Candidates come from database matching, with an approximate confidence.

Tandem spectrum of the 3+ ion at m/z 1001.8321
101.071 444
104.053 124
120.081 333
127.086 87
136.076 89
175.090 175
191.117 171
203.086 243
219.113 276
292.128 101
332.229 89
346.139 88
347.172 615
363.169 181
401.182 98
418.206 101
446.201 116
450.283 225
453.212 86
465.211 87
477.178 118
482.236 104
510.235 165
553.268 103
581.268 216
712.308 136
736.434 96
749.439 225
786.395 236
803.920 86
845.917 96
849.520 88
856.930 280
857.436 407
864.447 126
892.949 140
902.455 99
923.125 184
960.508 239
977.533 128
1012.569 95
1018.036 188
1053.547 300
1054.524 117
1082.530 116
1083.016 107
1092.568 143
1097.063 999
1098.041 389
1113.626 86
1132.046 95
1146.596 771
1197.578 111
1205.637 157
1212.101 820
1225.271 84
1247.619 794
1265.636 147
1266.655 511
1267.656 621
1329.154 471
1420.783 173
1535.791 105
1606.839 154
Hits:
1. FAQYAMVSADEAIADSKLDLDALDKFR (prob. 99%)
Mods: none
Chemical formula: C133H207N33O44S
Monoisotopic mass: 3002.4695 Da
Intensity explained: 62%
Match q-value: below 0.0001
Protein's organism: Cellulophaga lytica
Measured neutral mass: 3002.474 Da
Residues whose order the peaks leave open: F1-A2, E11-I13, S16-K17, A22-D24, K25-R27
Assigned peaks: 101.071 (Q immonium), 104.053 (M immonium), 120.081 (F immonium), 136.076 (Y immonium), 191.117 (a2), 219.113 (b2), 292.128 (int. QY), 347.172 (b3), 363.169 (int. AQY), 450.283 (y3), 482.236 (a4), 510.235 (b4), 581.268 (b5), 712.308 (b6), 749.439 (y6), 803.920 (y14²⁺), 864.447 (y7), 960.508 (y17²⁺), 977.533 (y8), 1018.036 (y18²⁺), 1053.547 (y19²⁺), 1092.568 (y9), 1097.063 (y20²⁺), 1146.596 (y21²⁺), 1205.637 (y10), 1212.101 (y22²⁺), 1247.619 (y23²⁺), 1329.154 (y24²⁺), 1420.783 (y12), 1535.791 (y13), 1606.839 (y14)
Another precursor seems to contribute: AMMPTLVGLDKENNVMVMNDLGNGSDFTYLYQLGKK, charge 4, m/z 1002.49; its peaks: 203.086 (b2), 332.229 (y3), 736.434 (y6), 849.520 (y7), 1113.626 (y9)

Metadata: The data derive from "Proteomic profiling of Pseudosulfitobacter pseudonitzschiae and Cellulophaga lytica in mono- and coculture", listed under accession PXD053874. Species in the dataset: Cellulophaga lytica and Pseudosulfitobacter pseudonitzschiae. Sample conditions: material: cells from agar colonies; medium: RMAR agar (1.2% agar). Enzymatic digestion was performed using trypsin. Instrument: Orbitrap Exploris 480 (fragmentation by HCD).